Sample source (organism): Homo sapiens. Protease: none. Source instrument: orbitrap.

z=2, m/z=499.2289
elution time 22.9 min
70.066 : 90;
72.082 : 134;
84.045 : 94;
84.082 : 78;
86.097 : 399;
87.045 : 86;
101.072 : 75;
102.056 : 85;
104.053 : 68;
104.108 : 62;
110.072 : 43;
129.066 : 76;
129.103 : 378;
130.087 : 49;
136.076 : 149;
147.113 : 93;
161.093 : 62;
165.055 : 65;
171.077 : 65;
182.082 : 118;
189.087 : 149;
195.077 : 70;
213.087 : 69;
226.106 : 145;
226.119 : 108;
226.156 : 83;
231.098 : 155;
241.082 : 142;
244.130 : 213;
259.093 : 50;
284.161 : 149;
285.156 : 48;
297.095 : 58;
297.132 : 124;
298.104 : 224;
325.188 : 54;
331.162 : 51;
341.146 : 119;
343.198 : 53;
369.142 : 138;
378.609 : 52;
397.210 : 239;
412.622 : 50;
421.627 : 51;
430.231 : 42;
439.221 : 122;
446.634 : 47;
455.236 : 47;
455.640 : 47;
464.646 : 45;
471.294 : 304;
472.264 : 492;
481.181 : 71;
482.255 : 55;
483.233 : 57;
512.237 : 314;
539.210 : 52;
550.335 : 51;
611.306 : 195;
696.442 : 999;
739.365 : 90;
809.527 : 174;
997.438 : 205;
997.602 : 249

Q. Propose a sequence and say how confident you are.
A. EEGAVDKSY
Conf.: 0.99

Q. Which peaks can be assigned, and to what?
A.
| m/z | ion |
|---|---|
| 72.082 | imm(V) |
| 84.045 | imm(E-H2O) |
| 84.082 | imm(K-NH3) |
| 102.056 | a(1) |
| 136.076 | imm(Y) |
| 182.082 | y(1) |
| 231.098 | a(2) |
| 241.082 | b(2)-H2O |
| 259.093 | b(2) |
| 298.104 | b(3)-H2O |
| 331.162 | int DKS |
| 343.198 | int VDK |
| 369.142 | b(4)-H2O |
| 397.210 | y(3) |
| 430.231 | int VDKS |
| 512.237 | y(4) |
| 611.306 | y(5) |
| 739.365 | y(7) |

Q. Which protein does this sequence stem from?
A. Condensin-2 complex subunit G2 (NCAPG2, Q86XI2), residues 698 to 706.

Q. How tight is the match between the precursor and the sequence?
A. Calc. m/z 499.2273, error +3.2 ppm.

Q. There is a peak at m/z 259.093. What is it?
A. m/z 259.093, ion b(2), the first 2 residues (EE), charge 1+.

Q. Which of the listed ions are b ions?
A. b2.